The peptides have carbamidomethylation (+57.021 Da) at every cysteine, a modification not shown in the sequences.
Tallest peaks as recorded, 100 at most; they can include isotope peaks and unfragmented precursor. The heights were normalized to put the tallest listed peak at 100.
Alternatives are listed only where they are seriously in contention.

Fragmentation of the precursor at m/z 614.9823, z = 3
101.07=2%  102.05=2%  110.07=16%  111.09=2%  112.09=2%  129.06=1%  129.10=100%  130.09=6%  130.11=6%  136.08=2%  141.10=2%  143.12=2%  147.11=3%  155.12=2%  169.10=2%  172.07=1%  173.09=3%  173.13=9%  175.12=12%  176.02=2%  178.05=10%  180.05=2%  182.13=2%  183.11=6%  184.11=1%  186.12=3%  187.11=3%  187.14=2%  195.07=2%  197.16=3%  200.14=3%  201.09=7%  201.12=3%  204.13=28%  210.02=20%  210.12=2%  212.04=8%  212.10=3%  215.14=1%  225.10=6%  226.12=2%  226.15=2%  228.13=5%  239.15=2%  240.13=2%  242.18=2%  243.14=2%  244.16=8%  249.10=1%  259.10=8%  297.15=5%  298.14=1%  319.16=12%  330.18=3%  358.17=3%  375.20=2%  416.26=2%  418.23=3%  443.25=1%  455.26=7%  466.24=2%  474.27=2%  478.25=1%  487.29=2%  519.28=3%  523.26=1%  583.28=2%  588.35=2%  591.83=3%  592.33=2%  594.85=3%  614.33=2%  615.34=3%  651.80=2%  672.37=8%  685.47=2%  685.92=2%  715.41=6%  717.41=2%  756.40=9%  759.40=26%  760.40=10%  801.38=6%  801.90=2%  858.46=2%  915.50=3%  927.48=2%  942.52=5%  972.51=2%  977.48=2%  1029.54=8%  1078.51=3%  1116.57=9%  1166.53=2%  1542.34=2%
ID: LKAEVSHTEDTITVDGK (confidence 99%)
Molecular formula: C78H131N21O30
Monoisotopic mass: 1841.9371 Da
Mass error: -6.5 ppm
Matched intensity: 39%
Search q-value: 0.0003
Source protein: Glyceraldehyde-3-phosphate dehydrogenase (gap, Q9Z518)
Residues: 55-71
Protein's organism: Streptomyces coelicolor
Observed mass: 1841.925 Da
Peak identities: immonium E 102.05 | immonium H 110.07 | y1-H2O 129.10 | y1-NH3 130.09 | y1-H2O iso1 130.11 | y1 147.11 | y2-H2O 186.12 | y2-NH3 187.11 | y2 204.13 | b2 242.18 | y3 319.16 | y4 418.23 | y5 519.28 | y12++ 651.80 | y15++ 801.38 | y9 977.48 | y10 1078.51
Probably mixed in: ISGGGVSGQAGALR/2 at m/z 615.33, with y1 175.12 | b2 201.12 | y4 416.26 | y5 487.29 | y7 672.37 | y8 759.40 | y10 915.50 | y11 972.51 | y12 1029.54 | y13 1116.57

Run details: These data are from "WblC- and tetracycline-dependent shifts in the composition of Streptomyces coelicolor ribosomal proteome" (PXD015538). The sample material stems from Streptomyces coelicolor A3(2). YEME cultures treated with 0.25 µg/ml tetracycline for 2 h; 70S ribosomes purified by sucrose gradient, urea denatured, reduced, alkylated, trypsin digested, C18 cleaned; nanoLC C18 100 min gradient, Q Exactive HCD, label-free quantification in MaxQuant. Recorded for this sample: strain: A3(2); material: 70S ribosome fraction; genotype: wild type; treatment: untreated. Digestion: trypsin. The peptide ions were fragmented by HCD; the mass spectrometer was Q Exactive.